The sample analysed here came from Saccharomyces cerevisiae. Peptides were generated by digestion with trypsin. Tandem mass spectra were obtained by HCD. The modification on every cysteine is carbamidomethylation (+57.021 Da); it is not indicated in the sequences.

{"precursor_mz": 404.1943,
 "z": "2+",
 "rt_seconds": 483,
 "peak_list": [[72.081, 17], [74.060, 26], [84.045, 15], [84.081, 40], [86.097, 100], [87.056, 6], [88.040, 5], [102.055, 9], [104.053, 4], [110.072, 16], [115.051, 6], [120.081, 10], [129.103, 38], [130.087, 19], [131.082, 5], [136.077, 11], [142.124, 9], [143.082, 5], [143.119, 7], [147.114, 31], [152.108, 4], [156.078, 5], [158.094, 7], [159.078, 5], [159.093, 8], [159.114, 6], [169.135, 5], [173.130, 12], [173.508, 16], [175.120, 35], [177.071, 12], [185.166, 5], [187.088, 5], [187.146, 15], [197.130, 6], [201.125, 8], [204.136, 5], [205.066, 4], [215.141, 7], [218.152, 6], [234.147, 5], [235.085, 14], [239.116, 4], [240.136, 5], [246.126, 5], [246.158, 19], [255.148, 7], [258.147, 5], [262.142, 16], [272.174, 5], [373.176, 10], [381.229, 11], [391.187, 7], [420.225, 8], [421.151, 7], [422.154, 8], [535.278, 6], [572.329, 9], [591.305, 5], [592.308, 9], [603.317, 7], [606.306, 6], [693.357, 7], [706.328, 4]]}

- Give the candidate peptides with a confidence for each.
  TSIDEDK
Assignment confidence: 0.95

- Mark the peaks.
  74.060 is a(1); 84.045 is immonium E-H2O; 84.081 is immonium K-NH3; 86.097 is immonium L/I; 88.040 is immonium D; 102.055 is immonium E; 129.103 is y(1)-H2O; 130.087 is y(1)-NH3; 147.114 is y(1); 262.142 is y(2); 373.176 is y(3)-H2O; 391.187 is y(3); 706.328 is y(6)

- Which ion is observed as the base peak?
  The identity of the m/z 86.097 peak is immonium L/I: the immonium ion of leucine or isoleucine.

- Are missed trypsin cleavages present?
  There are none.

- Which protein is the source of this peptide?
  Ectonucleotide pyrophosphatase/phosphodiesterase 1 (NPP1, P25353), residues 472 to 478.